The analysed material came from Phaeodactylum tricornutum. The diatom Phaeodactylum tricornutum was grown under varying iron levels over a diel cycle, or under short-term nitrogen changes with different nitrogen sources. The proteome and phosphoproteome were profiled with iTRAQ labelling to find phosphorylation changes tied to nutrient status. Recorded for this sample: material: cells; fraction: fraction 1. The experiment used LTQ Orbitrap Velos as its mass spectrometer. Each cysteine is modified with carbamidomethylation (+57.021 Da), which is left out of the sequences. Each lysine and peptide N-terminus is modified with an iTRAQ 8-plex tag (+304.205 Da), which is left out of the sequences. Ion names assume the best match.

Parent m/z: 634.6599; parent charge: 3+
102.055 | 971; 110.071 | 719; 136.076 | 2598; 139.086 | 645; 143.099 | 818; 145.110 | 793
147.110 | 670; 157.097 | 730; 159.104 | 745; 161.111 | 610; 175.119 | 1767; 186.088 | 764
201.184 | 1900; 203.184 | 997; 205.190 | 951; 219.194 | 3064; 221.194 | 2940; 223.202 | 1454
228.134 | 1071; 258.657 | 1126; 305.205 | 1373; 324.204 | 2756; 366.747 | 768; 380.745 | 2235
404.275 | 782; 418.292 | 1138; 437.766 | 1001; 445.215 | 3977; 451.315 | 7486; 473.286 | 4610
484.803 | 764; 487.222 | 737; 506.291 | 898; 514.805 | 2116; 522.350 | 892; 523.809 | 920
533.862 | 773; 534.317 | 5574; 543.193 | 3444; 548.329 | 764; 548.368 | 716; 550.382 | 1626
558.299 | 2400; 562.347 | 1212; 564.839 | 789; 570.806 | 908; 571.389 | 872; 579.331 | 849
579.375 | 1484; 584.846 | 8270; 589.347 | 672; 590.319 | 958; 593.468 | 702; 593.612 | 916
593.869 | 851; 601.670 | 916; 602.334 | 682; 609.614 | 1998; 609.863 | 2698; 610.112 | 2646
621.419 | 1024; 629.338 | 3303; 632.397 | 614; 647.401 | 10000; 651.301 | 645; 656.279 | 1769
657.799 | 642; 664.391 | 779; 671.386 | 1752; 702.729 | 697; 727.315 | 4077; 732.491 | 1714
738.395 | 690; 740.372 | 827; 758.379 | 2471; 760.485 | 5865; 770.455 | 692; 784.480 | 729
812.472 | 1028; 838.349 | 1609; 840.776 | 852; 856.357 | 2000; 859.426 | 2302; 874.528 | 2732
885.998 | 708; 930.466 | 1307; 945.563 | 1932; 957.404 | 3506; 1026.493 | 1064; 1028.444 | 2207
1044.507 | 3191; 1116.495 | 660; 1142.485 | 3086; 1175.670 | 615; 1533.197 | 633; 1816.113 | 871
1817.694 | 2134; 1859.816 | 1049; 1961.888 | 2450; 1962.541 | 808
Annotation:
102.06: E immonium
175.12: y1
445.22: y4-H3PO4
534.32: b2
543.19: y4
558.30: y5-H3PO4
629.34: y6-H3PO4
647.40: b3
656.28: y5
727.32: y6
732.49: a4
758.38: y7-H3PO4
760.49: b4
838.35: y7-H2O
856.36: y7
859.43: y8-H3PO4
874.53: b5
930.47: y9-H3PO4
945.56: b6
957.40: y8
1028.44: y9
1044.51: y10-H3PO4
1142.49: y10
1175.67: b8
Sequence: TQLINATEALSNS[+79.9663]R (90%); TQLINATEALS[+79.9663]NSR (10%)
Same sequence; the site is what is uncertain.
Formula: C69[13C]7H133N23[15N]O30P
Calculated mass: 1900.9562 Da
Precursor mass error: +0.9 ppm
Order not fixed by the main ion series: T1-Q2, S11-S13